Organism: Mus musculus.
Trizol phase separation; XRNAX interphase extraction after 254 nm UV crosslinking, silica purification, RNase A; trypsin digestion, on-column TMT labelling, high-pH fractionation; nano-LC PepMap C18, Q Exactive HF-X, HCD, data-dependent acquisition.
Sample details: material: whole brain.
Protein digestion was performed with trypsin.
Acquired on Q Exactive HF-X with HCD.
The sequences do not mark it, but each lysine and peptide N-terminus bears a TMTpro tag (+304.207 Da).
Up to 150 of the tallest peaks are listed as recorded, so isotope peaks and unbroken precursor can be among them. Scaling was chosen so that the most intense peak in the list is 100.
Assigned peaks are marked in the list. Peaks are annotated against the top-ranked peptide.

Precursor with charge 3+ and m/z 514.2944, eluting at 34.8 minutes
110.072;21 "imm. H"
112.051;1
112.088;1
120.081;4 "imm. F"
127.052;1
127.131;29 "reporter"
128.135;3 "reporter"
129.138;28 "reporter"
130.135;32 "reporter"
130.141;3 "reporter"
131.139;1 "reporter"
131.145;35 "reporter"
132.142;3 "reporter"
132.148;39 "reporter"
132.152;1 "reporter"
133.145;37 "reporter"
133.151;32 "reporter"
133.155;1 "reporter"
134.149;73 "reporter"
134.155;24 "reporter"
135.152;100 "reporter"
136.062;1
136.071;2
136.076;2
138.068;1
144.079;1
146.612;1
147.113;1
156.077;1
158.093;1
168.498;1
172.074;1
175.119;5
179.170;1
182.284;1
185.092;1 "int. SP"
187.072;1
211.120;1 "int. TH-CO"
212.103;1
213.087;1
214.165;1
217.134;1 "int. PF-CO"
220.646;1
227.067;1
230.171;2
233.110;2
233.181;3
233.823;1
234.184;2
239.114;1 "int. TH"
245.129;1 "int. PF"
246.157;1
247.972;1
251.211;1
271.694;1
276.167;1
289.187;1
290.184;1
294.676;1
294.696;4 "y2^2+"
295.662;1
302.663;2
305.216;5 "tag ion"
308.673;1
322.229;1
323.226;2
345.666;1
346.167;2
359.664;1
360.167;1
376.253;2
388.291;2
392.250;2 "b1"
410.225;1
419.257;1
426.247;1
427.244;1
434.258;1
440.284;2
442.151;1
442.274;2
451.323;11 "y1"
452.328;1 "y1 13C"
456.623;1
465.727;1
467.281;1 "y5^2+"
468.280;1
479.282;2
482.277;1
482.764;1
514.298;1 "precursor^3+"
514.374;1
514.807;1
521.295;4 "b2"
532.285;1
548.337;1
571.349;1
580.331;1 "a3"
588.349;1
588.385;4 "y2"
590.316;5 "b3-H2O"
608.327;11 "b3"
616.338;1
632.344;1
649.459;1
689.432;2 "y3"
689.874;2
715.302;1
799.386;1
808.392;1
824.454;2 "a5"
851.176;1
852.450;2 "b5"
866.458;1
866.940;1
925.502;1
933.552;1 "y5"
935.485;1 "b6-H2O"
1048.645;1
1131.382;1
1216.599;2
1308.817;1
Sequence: SESPFTHK (99%)
Formula: C57[13C]14H111N13[15N]4O20
Calculated mass: 1539.8542 Da
Precursor mass error: +4.6 ppm
Explained intensity: 85%
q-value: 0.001
From protein: Nexilin (Nexn, Q7TPW1)
Protein's organism: Mus musculus
Measured neutral mass: 1539.861 Da